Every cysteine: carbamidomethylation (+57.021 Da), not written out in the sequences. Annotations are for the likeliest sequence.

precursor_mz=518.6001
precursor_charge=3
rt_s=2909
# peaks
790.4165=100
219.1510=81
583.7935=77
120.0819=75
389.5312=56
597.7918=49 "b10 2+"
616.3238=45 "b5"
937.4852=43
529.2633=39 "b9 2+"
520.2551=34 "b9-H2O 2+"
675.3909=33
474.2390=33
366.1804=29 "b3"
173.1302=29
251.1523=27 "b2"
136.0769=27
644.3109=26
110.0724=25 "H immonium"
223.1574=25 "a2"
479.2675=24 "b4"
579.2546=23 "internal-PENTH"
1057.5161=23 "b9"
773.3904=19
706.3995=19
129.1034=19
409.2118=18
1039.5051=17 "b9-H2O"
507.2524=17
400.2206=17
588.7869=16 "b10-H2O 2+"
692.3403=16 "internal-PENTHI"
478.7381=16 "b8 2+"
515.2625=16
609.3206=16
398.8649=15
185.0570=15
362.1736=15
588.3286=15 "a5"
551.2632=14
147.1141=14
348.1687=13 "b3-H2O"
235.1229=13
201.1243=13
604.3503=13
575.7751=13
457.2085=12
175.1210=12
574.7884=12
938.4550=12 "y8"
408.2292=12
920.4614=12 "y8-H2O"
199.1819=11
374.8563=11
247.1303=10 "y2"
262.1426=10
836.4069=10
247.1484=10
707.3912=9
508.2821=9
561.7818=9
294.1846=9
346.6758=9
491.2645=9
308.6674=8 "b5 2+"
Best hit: HIDIHPENTHILD
Estimated probability: 99%
Calculated mass: 1552.7634 Da; Precursor mass error: +9.7 ppm; Protein: Glucosamine-6-phosphate deaminase 1 (GNPDA1, P46926); Precursor neutral mass: 1552.778 Da; Specificity: one end was not made by the enzyme

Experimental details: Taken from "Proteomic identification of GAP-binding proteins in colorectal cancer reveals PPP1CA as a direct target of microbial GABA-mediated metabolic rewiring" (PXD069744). Origin (species): Homo sapiens. Sample conditions: strain: RKO; material: cell lysate; health: colorectal cancer; treatment: glyceraldehyde 3-phosphate. Proteolysis: trypsin. Fragment spectra were generated by HCD and measured on Orbitrap Fusion Lumos.